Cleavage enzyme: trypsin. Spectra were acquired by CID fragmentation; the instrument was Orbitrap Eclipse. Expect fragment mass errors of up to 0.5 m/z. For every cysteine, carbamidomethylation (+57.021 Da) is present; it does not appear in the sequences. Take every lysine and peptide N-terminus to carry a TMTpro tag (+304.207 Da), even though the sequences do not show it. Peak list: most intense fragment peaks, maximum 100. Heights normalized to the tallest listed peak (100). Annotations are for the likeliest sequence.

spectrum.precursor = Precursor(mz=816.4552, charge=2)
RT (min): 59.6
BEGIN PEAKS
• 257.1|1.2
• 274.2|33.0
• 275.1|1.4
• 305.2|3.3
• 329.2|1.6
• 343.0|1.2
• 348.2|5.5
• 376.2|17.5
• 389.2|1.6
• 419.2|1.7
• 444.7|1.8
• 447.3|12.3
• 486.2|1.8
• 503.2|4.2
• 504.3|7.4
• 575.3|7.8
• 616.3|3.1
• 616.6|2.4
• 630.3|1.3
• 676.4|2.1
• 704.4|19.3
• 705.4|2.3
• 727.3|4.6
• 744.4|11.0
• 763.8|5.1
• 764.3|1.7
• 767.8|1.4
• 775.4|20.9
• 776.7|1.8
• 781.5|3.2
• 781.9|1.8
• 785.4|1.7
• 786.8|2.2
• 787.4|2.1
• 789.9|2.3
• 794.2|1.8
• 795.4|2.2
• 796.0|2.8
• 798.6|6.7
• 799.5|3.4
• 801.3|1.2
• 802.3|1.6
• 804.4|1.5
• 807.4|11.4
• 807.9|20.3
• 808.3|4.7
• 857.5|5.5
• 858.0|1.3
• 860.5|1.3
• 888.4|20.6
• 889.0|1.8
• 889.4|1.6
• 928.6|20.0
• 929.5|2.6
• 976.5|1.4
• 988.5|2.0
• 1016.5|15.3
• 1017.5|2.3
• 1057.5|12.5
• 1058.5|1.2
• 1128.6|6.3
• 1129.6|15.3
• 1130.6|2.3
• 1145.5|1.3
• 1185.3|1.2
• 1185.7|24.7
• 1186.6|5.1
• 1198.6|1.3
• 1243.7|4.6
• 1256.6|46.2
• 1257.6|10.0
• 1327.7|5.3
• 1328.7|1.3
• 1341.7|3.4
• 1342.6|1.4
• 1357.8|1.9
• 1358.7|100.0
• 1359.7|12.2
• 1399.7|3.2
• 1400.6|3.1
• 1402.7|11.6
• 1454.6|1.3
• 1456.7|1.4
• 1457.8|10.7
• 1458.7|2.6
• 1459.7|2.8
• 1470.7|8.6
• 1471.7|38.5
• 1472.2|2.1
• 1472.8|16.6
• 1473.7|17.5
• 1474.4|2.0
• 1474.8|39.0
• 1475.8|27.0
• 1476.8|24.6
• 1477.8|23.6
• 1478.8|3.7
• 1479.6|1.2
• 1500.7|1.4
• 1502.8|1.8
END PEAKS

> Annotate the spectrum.
y2	274.2
y3	389.2
y4	503.2
y5	616.3
y6	744.4
y7	857.5
y8	928.6
y9	1057.5
y10	1128.6
y11	1185.7
y12	1256.6
b1	376.2
b2	447.3
b3	504.3
b4	575.3
b5	704.4
b6	775.4
b7	888.4
b8	1016.5
b9	1129.6
b10	1243.7
b11	1358.7
b12	1457.8
y6-NH3	727.3
b11-NH3	1341.7
a1	348.2
a5	676.4
precursor-H2O^2	807.4
b5 iso1	705.4
y8 iso1	929.5
b8 iso1	1017.5
y9 iso1	1058.5
b9 iso1	1130.6
y11 iso1	1186.6
y12 iso1	1257.6
b11-NH3 iso1	1342.6
b11 iso1	1359.7
b12 iso1	1458.7

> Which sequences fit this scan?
{"AAGAEAIQINDVR": "high"}